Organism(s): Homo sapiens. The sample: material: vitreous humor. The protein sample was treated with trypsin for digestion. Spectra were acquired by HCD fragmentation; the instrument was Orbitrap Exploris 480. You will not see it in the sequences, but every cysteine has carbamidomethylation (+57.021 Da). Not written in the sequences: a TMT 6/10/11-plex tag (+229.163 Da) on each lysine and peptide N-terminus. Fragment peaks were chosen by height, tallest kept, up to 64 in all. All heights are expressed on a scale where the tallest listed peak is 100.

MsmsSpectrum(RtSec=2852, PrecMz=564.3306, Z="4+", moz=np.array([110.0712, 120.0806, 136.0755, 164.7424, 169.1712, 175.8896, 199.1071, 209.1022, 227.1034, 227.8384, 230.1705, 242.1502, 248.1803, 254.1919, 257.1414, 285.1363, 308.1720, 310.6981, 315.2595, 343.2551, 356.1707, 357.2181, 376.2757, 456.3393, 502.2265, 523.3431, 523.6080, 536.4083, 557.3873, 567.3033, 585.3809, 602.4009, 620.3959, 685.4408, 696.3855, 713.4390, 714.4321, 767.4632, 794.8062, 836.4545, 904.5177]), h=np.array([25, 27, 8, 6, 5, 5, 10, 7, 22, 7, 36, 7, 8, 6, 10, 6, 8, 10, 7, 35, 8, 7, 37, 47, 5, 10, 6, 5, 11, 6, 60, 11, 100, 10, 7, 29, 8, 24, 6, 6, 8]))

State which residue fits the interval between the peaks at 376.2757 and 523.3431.
The residue matching the gap of 147.0674 is phenylalanine (F), residue mass 147.0684.

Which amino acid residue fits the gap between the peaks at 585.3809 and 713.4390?
Taking the difference yields 128.0581, in agreement with glutamine (Q), residue mass 128.0586.

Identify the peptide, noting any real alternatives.
LLEQPEIQVAHFPFK (0.99)

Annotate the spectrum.
620.3959  y3
585.3809  b3
456.3393  b2
376.2757  y1
230.1705  whole tag
343.2551  b1
713.4390  b4
120.0806  imm(F)
110.0712  imm(H)
767.4632  y4
227.1034  internal-PE
557.3873  a3
685.4408  a4
310.6981  y3^2
257.1414  internal-HF-28
199.1071  internal-PE-28
523.3431  y2
356.1707  internal-AHF
308.1720  internal-VAH
904.5177  y5
242.1502  internal-IQ
209.1022  internal-AH
315.2595  a1
285.1363  internal-HF

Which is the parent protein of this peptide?
Alpha-2-antiplasmin (SERPINF2, P08697), residues 279 to 293.

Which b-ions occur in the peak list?
b1, b2, b3 and b4.

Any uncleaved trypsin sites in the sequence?
No missed sites.

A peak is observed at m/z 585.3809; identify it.
m/z 585.3809 is due to b3, that is, the first 3 residues (LLE), charge 1+.